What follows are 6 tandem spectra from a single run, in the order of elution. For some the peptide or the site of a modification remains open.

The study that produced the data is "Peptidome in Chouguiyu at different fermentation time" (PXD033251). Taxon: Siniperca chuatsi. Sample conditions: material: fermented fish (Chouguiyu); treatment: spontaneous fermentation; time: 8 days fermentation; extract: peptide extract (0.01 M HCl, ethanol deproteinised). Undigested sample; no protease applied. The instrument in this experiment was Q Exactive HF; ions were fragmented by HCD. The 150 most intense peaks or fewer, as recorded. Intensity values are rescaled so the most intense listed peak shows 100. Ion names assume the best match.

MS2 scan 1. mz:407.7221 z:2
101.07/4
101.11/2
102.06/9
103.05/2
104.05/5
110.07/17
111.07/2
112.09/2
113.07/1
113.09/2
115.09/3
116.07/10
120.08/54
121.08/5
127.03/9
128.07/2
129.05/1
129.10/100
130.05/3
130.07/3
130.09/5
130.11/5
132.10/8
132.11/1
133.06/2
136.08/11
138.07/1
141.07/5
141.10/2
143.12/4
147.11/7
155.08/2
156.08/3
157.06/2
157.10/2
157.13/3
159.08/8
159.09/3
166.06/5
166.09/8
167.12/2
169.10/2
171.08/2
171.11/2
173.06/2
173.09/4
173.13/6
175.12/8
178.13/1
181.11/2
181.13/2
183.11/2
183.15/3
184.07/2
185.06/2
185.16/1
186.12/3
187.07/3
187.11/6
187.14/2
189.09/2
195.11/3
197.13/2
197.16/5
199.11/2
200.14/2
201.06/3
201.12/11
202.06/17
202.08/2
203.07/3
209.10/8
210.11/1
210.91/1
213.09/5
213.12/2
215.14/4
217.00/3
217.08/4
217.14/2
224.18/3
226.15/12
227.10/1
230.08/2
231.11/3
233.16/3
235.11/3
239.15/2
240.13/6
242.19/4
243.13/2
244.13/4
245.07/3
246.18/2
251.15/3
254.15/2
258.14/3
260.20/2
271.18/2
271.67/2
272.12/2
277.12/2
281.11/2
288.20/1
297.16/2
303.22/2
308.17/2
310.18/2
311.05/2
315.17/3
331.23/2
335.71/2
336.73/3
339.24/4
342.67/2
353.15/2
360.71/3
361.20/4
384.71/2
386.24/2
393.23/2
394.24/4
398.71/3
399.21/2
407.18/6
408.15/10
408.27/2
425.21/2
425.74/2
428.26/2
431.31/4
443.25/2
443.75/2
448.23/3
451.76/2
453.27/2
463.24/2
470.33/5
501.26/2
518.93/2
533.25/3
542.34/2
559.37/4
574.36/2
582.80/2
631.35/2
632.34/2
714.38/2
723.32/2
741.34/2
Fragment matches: none
Assignment: unknown

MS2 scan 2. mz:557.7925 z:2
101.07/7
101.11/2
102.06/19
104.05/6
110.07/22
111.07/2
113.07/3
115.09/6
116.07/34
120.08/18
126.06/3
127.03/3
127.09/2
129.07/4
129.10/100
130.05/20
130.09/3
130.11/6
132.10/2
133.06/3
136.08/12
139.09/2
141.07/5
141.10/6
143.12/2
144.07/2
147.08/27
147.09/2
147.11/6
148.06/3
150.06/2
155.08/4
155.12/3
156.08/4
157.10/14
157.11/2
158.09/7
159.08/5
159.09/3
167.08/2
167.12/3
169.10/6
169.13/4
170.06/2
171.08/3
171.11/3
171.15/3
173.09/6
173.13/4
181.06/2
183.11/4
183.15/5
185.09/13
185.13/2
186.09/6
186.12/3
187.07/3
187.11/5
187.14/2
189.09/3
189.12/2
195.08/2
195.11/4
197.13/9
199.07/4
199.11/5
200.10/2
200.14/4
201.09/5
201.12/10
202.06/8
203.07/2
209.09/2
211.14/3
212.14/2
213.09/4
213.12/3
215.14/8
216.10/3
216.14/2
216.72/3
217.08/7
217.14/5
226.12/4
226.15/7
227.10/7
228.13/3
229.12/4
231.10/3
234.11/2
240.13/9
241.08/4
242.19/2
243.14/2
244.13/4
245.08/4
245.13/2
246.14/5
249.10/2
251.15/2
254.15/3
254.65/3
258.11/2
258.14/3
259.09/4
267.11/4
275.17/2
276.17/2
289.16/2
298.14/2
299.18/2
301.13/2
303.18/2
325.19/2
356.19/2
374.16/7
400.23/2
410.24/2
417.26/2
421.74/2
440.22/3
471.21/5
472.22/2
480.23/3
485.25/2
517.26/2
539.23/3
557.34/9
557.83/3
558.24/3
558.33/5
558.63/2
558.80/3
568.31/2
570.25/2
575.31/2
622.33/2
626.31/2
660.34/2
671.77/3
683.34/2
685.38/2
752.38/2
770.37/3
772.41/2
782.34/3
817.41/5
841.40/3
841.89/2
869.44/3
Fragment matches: 147.08: y1 +Q; 246.14: y2 +V; 244.13: b2 +KD; 568.31: b5 +PLN; 770.37: b7 +DS; 869.44: b8 +V; 129.07: y1-H2O; 130.05: y1-NH3; 228.13: y2-H2O; 229.12: y2-NH3; 226.12: b2-H2O; 227.10: b2-NH3; 101.11: a1; 216.14: a2; 101.07: Q immonium
Assignment: KDPLNDSVVQ [fairly confident]
Modifications: none
Formula: C47H79N13O18
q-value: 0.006

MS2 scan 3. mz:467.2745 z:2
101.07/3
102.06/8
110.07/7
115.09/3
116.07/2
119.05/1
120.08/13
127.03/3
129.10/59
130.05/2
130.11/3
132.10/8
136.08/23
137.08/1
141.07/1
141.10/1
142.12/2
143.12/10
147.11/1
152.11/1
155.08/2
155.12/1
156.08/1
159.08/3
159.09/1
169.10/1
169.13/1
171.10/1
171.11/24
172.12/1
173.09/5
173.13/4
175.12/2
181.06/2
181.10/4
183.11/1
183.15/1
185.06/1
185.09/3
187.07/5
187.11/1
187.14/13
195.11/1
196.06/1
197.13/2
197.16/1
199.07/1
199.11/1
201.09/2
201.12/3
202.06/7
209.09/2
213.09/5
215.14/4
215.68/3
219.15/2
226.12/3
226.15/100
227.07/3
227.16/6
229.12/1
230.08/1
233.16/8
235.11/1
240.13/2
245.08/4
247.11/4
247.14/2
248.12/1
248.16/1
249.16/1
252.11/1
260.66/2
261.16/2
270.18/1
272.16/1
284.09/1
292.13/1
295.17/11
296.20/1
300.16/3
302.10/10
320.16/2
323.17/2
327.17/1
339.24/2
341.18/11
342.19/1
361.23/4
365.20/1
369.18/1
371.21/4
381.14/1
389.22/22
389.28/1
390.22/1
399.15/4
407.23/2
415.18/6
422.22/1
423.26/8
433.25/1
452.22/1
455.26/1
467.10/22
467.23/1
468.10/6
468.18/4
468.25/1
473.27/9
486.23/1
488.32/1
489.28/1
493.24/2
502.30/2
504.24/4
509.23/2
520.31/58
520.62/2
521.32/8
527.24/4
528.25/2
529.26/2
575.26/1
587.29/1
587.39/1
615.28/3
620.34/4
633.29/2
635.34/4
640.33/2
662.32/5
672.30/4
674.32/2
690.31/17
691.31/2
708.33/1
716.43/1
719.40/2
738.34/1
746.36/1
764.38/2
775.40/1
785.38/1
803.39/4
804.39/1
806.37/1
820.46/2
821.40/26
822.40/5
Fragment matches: 147.11: y1 +K; 248.16: y2 +T; 473.27: y4 +PQ; 620.34: y5 +F; 719.40: y6 +V; 820.46: y7 +T; 215.14: b2 +LT; 129.10: y1-H2O; 455.26: y4-H2O; 197.13: b2-H2O; 296.20: b3-H2O; 187.14: a2; 101.07: Q immonium; 120.08: F immonium; 130.11: y1-H2O isotope
Assignment: LTVFPQTK [fairly confident]
Modifications: none
Formula: C44H72N10O12
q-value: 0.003

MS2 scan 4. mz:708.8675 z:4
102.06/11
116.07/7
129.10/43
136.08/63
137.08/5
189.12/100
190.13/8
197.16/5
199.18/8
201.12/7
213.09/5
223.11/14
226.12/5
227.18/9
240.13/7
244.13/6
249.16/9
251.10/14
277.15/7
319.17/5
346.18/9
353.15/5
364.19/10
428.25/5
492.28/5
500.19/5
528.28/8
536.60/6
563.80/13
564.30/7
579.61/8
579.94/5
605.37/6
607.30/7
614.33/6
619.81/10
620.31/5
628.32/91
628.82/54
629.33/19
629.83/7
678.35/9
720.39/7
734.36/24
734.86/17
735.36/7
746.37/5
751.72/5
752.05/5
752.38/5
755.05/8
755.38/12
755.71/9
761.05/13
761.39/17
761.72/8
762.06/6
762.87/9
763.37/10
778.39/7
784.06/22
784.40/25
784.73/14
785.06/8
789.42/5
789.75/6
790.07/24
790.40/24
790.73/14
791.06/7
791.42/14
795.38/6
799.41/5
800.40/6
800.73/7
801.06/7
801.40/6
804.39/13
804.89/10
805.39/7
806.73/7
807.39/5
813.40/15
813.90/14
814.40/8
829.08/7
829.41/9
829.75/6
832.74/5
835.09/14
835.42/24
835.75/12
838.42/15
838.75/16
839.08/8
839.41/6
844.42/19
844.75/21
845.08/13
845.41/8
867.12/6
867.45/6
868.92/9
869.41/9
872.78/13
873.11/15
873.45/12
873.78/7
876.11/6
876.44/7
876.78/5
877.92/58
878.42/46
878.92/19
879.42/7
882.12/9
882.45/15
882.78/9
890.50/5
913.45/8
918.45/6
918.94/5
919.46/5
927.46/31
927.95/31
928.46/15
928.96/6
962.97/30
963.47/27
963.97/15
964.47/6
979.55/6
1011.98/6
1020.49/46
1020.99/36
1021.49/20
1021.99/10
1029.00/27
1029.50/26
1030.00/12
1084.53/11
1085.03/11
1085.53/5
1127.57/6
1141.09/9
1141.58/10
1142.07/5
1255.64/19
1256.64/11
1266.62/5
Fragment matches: none
Assignment: unidentified

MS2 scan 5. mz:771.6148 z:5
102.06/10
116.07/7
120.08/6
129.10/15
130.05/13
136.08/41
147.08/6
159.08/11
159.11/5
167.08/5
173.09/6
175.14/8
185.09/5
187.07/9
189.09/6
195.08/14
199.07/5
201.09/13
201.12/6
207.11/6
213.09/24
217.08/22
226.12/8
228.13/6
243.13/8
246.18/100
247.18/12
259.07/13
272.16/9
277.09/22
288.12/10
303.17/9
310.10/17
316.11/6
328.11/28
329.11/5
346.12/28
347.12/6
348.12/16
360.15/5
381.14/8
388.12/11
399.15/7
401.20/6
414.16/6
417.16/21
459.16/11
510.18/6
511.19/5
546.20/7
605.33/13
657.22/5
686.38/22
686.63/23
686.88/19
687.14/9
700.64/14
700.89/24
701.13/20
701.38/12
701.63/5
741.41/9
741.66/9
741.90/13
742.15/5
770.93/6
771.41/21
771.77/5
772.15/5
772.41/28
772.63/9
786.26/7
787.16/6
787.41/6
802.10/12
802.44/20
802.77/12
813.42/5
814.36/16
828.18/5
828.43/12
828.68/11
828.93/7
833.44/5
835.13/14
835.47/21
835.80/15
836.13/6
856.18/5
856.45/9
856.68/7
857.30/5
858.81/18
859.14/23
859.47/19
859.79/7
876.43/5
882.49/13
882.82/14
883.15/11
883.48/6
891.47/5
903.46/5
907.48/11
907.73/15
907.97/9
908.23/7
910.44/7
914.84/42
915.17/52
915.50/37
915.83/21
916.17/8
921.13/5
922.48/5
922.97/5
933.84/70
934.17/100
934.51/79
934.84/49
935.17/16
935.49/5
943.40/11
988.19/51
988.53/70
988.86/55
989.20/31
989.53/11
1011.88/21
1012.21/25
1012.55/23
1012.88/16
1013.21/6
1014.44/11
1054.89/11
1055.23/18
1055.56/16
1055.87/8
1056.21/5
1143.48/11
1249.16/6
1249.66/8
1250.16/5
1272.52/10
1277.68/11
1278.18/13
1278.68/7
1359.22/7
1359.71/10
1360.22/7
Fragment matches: none
Assignment: unassigned

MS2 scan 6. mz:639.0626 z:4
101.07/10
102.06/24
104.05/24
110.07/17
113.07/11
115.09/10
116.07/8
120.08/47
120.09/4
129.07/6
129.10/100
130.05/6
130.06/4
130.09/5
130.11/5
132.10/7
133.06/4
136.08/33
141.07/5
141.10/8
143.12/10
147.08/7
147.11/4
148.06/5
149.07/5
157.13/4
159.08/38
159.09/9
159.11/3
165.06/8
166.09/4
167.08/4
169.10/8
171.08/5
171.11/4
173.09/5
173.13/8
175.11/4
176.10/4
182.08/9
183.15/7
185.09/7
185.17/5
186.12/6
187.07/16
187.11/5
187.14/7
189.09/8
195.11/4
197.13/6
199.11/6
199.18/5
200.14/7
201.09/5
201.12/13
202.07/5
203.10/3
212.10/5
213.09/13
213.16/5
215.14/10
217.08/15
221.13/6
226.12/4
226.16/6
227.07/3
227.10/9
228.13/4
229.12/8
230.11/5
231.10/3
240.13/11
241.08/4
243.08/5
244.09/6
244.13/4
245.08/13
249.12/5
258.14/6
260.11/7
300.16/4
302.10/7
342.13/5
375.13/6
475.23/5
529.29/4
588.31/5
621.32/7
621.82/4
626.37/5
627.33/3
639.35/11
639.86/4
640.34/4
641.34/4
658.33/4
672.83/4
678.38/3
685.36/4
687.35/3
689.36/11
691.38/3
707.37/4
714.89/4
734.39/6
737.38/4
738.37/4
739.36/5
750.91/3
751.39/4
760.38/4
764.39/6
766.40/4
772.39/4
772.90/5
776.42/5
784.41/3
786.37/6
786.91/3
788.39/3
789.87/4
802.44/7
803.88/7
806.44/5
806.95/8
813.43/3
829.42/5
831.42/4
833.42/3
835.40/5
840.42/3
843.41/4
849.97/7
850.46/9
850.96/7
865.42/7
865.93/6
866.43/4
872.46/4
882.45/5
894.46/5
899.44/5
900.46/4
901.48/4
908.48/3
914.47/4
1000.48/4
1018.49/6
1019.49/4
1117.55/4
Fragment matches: none
Assignment: unknown